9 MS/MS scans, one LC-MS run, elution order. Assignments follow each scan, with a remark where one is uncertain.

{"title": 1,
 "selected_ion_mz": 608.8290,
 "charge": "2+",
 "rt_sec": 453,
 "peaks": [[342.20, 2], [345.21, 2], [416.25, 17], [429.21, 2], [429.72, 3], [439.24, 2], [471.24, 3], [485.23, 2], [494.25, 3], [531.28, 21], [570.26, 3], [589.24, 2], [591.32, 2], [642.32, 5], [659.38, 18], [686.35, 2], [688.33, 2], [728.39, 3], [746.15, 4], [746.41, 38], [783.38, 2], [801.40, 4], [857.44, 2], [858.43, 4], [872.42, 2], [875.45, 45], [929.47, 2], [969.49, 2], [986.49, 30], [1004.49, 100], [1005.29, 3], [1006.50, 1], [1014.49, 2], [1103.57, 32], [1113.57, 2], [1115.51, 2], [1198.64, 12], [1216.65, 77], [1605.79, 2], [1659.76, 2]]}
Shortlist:
  LVEESKDAGIR, 0.99
Elemental formula: C51H89N15O19
Bond coverage: 9 of 10
Fragment assignments:
- y4, 416.25
- y5 +D, 531.28
- y6 +K, 659.38
- y7 +S, 746.41
- y8 +E, 875.45
- y9 +E, 1004.49
- y10 +V, 1103.57
- b3 +LVE, 342.20
- b4 +E, 471.24
- b7 +SKD, 801.40
- b8 +A, 872.42
- b9 +G, 929.47
- y7-18, 728.39
- y8-18, 857.44
- y8-17, 858.43
- y8-17^2, 429.72
- y9-18, 986.49
- y9-17^2, 494.25
- b7-18, 783.38
- precursor, 1216.65

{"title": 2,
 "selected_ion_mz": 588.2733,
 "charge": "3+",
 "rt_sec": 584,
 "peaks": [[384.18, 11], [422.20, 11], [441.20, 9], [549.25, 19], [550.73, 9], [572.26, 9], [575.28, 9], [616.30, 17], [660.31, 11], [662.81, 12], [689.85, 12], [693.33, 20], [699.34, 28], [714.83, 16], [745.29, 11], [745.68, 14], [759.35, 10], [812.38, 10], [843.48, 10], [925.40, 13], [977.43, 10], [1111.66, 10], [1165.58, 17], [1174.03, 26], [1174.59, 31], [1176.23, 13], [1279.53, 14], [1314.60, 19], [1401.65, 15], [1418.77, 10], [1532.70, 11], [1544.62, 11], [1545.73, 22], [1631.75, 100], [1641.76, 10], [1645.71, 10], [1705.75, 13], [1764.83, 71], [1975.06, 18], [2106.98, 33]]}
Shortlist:
  MSCAKHKDYPFHAEV, 0.55
Fragment assignments:
- y6, 699.34
- y8 +DY, 977.43
- y14, 1631.75
- b14, 1645.71
- b10-18^2, 572.26

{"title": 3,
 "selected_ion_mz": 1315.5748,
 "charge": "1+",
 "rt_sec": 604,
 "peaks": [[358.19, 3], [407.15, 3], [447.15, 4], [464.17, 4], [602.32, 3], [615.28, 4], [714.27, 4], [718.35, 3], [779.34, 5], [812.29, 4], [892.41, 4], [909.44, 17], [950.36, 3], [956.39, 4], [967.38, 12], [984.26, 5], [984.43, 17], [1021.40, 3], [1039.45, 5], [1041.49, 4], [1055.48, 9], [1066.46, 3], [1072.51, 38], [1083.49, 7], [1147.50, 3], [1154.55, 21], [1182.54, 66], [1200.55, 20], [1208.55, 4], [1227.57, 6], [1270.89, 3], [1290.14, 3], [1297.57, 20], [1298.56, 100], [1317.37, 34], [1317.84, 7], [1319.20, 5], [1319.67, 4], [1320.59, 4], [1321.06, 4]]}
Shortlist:
  NEYGYSNRVVD, 0.90
Elemental formula: C56H82N16O21
Bond coverage: 7 of 10
Fragment assignments:
- y5, 602.32
- y8 +GYS, 909.44
- y9 +Y, 1072.51
- b3 +NEY, 407.15
- b4 +G, 464.17
- b6 +YS, 714.27
- b8 +NR, 984.43
- b9 +V, 1083.49
- b10 +V, 1182.54
- y8-17, 892.41
- y9-17, 1055.48
- b8-17, 967.38
- b9-17, 1066.46
- a10, 1154.55
- precursor-18, 1297.57
- precursor-17, 1298.56

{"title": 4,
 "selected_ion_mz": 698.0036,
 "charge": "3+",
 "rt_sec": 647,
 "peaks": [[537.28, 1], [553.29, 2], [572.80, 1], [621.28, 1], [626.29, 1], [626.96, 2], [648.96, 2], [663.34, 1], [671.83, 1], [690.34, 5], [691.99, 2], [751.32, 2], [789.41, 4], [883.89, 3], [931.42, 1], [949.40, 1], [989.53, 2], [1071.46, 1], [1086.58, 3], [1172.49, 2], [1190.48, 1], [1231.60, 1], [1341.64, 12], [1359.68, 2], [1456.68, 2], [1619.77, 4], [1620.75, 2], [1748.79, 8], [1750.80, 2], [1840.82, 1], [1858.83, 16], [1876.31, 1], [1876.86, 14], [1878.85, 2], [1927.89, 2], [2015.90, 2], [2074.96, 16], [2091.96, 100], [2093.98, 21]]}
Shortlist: no reliable match

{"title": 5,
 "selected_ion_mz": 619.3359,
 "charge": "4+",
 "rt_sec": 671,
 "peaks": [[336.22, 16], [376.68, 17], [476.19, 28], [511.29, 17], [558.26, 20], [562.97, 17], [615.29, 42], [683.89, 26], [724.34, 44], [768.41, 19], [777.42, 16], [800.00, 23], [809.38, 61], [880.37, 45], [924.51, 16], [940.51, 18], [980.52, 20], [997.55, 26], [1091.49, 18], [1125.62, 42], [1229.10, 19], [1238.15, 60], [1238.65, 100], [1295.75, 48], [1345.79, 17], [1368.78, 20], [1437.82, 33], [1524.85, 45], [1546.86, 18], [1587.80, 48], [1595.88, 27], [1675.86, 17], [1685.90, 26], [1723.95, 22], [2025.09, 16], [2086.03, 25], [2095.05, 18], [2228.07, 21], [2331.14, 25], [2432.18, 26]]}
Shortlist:
  (+42.01)-MIRNGHGAASAAGLKGPGDQRIVR, 0.90
Elemental formula: C103H176N38O31S
Bond coverage: 10 of 23
Fragment assignments:
- y5^2, 336.22
- y8 +PGD, 940.51
- y9 +G, 997.55
- y10 +K, 1125.62
- y12 +GL, 1295.75
- y13^2 +A, 683.89
- y14 +A, 1437.82
- y15 +S, 1524.85
- y16 +A, 1595.88
- y18 +GA, 1723.95
- y9-17, 980.52
- b11-17, 1091.49

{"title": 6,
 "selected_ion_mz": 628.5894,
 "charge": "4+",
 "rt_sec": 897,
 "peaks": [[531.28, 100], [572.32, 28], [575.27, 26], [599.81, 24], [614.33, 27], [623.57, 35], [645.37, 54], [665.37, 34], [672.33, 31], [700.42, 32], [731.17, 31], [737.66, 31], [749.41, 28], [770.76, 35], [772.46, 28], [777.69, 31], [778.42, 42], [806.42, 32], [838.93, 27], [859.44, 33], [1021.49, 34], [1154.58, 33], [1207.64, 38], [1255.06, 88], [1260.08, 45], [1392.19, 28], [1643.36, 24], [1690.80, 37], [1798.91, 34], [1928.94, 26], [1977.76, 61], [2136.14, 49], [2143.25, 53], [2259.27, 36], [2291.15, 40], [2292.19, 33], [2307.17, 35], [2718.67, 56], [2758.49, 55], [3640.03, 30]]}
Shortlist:
  PNIKIFSGSSHQDLSQKIADRLG, 0.60
Fragment assignments:
- y5, 531.28
- y7 +KI, 772.46
- y17, 1798.91
- y22^2, 1207.64
- b15^2, 806.42
- y18-17, 1928.94

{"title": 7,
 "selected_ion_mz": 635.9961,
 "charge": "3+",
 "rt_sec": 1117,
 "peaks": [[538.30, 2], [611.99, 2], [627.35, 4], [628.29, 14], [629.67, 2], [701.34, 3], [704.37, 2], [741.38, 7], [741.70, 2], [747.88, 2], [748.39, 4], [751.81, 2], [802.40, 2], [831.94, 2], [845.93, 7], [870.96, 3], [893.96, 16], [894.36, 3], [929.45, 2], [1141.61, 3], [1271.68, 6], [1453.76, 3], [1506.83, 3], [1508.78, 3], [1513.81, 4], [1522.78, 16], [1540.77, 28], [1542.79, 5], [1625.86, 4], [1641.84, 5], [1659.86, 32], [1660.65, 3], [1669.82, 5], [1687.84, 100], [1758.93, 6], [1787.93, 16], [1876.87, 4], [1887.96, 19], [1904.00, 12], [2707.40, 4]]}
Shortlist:
  QLRDDIVSGRLPCSFVT, 0.90
Elemental formula: C82H136N24O26S
Bond coverage: 7 of 16
Fragment assignments:
- b5, 628.29
- b6 +I, 741.38
- b11^2, 627.35
- b13 +PC, 1453.76
- b14 +S, 1540.77
- b15 +F, 1687.84
- b16^2 +V, 893.96
- b14-18, 1522.78
- b15-18, 1669.82

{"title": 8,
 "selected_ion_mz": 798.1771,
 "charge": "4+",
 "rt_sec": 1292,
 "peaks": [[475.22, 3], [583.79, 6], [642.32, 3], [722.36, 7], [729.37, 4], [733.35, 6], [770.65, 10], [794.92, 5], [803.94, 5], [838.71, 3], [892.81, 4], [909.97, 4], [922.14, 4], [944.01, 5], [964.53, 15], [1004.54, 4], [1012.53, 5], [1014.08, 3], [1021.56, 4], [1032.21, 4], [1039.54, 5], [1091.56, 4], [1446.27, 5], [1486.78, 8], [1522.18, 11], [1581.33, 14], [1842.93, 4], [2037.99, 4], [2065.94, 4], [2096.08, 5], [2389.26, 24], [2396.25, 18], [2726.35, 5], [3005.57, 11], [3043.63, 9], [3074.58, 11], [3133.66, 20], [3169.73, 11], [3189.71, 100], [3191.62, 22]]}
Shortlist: no confident match

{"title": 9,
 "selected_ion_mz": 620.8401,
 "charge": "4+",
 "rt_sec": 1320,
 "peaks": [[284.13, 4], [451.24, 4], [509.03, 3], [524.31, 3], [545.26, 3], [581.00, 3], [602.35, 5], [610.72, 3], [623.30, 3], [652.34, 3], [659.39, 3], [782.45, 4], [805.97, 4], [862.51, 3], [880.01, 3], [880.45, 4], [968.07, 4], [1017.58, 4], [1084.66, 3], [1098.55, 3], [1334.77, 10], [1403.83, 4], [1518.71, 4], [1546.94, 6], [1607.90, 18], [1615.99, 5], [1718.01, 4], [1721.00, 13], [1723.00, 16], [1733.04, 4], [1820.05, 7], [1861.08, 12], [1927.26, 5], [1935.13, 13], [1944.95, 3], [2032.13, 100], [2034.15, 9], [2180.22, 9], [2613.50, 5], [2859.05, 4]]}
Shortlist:
  DVSFPDVISAASKEILRKHLPAS, 0.60
Fragment assignments:
- y15, 1607.90
- y16 +I, 1721.00
- y17 +V, 1820.05
- y18 +D, 1935.13
- y18^2, 968.07
- y19 +P, 2032.13
- b3-18, 284.13

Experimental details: Source species: Mus musculus. The spectra come from peptides that were not subjected to protease digestion. The experiment used timsTOF Pro as its mass spectrometer.